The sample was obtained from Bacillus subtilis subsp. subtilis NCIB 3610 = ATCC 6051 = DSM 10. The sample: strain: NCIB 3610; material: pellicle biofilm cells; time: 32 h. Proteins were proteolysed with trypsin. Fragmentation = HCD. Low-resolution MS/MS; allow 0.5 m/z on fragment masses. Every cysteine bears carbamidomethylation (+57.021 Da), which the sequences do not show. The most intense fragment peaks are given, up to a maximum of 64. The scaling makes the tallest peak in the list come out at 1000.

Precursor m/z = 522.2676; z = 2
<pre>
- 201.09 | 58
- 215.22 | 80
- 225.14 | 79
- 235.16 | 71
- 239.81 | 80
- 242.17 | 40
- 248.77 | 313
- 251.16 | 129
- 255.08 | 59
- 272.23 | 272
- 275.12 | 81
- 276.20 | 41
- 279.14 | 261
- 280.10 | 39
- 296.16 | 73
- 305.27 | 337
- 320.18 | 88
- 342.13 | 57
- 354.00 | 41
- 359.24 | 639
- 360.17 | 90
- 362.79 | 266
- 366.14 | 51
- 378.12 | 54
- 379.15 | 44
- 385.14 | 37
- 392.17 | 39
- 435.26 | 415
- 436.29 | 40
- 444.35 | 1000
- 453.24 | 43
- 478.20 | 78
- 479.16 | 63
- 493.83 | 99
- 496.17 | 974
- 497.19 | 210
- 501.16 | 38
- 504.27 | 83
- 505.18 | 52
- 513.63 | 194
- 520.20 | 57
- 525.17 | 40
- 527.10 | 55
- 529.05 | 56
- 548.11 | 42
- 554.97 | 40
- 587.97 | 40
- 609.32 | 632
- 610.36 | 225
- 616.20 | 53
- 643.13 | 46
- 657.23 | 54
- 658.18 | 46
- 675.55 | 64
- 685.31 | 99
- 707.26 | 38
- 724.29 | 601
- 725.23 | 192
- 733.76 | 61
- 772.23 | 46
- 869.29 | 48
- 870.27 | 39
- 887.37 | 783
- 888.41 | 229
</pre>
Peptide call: GVYDIHSPR
Posterior probability: 99%
PTMs: none
Elemental formula: C46H70N14O14
Calculated monoisotopic mass: 1042.5196 Da
Precursor mass error: +1.0 ppm
Explained intensity: 76%
Backbone bonds with an ion: 7 of 8
From protein: 5-methyltetrahydropteroyltriglutamate--homocysteine methyltransferase (metE, P80877)
Residues: 693-701
Species: Bacillus subtilis
Specificity: one end was not made by the enzyme
Order taken from the database: P8-R9
Annotated peaks: 248.77 y4²⁺ | 255.08 y2-NH3 | 272.23 y2 | 305.27 y5²⁺ | 320.18 b3 | 342.13 y3-NH3 | 359.24 y3 | 360.17 y3 isotope | 362.79 y6²⁺ | 435.26 b4 | 436.29 b4 isotope | 444.35 y7²⁺ | 478.20 y4-H2O | 493.83 y8²⁺ | 496.17 y4 | 497.19 y4 isotope | 548.11 b5 | 609.32 y5 | 610.36 y5 isotope | 685.31 b6 | 707.26 y6-NH3 | 724.29 y6 | 725.23 y6 isotope | 772.23 b7 | 887.37 y7 | 888.41 y7 isotope